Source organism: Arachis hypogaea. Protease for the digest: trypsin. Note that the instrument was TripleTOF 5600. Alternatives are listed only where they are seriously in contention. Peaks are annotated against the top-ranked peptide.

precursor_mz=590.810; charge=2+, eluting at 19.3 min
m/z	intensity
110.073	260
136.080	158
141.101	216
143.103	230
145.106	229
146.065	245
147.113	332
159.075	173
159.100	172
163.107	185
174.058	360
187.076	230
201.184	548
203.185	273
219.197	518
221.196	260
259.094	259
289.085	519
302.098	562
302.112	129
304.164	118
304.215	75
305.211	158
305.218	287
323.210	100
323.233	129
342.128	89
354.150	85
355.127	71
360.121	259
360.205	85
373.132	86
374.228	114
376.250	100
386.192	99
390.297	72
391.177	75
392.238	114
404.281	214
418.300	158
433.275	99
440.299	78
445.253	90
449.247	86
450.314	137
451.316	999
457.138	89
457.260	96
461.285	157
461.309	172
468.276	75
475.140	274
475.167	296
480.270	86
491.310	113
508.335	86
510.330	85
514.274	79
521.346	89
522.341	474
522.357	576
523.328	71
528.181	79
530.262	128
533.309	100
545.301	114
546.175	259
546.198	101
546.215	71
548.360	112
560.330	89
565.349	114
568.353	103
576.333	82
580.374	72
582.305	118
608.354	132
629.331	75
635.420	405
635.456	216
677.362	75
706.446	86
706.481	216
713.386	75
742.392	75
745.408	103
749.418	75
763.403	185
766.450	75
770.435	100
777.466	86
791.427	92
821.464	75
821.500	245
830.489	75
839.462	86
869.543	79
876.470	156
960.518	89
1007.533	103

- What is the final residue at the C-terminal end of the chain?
  K, lysine.

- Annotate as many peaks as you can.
  146.065 = a1; 174.058 = b1; 289.085 = b2; 302.098 = internal-DAD; 305.211 = cleaved tag; 360.121 = b3; 373.132 = internal-DADA; 451.316 = y1; 457.138 = b4-H2O; 475.140 = b4; 522.357 = y2; 528.181 = b5-H2O; 582.305 = p-NH3++; 706.481 = y4; 821.500 = y5

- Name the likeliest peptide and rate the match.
  (ac)-MDADALAK(itraq8) - very strong, 99%

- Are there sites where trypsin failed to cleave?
  None were missed.